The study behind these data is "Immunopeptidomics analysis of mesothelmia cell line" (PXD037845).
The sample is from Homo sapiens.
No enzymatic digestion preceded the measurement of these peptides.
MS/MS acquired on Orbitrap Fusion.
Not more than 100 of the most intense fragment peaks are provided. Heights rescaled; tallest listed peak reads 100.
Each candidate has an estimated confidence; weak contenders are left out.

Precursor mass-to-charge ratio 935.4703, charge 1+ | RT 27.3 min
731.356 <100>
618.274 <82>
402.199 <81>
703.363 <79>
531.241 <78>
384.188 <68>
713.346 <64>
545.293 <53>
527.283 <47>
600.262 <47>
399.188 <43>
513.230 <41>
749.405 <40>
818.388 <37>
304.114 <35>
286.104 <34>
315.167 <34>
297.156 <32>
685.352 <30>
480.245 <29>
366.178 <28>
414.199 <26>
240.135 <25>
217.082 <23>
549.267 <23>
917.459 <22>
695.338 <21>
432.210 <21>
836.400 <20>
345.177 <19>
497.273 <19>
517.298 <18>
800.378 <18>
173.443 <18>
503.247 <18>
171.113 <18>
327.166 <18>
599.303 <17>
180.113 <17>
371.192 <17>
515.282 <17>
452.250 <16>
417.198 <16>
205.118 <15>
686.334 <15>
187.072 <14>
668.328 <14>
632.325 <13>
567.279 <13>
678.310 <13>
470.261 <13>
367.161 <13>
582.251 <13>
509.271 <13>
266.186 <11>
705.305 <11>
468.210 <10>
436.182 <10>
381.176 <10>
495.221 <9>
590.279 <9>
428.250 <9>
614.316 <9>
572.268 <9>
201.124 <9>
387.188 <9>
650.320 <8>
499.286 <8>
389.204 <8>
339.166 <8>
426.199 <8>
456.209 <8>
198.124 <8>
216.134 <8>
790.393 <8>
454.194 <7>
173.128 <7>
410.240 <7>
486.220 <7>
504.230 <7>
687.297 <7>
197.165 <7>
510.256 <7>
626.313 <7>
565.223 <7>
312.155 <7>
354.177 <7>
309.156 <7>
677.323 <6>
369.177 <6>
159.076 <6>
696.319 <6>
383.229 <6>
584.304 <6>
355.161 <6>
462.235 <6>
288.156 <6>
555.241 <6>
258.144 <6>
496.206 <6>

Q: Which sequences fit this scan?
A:
- GEKSESISV, probability 99%

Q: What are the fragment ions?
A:
159.076,a2
187.072,b2
205.118,y2
286.104,int(SES-H2O)
288.156,int(SIS)
304.114,int(SES)
315.167,b3
327.166,int(EKS-H2O)
345.177,int(EKS)
384.188,b4-H2O
402.199,b4
417.198,int(SESI)
432.210,int(KSES)
503.247,a5
513.230,b5-H2O
531.241,b5
590.279,a6
600.262,b6-H2O
618.274,b6
703.363,a7
713.346,b7-H2O
731.356,b7
749.405,y7
790.393,a8
800.378,b8-H2O
818.388,b8
917.459,prec-H2O